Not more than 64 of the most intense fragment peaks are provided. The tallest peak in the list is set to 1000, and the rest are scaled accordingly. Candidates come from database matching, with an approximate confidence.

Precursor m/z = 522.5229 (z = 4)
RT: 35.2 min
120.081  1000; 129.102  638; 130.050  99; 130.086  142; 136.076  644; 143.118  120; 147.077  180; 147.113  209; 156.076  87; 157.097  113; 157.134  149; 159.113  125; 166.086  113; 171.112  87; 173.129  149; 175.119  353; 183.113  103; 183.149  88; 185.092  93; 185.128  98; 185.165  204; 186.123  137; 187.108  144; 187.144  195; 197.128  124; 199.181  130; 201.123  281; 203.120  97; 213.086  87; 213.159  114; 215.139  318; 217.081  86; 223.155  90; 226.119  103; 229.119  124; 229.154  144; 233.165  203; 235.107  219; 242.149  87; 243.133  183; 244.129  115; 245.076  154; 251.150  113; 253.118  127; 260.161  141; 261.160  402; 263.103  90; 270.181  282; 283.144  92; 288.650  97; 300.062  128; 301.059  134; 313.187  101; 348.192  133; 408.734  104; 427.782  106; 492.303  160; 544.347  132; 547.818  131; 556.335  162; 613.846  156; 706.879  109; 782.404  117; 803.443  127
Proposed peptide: YGHFVAGEDQESIRPLIR (prob. 90%)
Share of listed intensity explained: 25%; Bonds covered: 6 of 17; From protein: Proline dehydrogenase 1, mitochondrial (Prodh, Q9WU79); Residues: 113-130; Specificity: one end was not made by the enzyme; Order not fixed by the main ion series: Y1-A6, G7-E8, S12-I17
Annotation: Imm-F = 120.081, Imm-Y = 136.076, y1 = 175.119, y7^2+ = 427.782, y8^2+ = 492.303, y9-17^2+ = 547.818, y9^2+ = 556.335, y10^2+ = 613.846, y12^2+ = 706.879

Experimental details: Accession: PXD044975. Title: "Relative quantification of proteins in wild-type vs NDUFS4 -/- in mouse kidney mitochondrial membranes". The sample was sourced from Mus musculus. Proteins were subjected to digestion with trypsin. Precursors were fragmented using HCD; instrument: Q Exactive HF.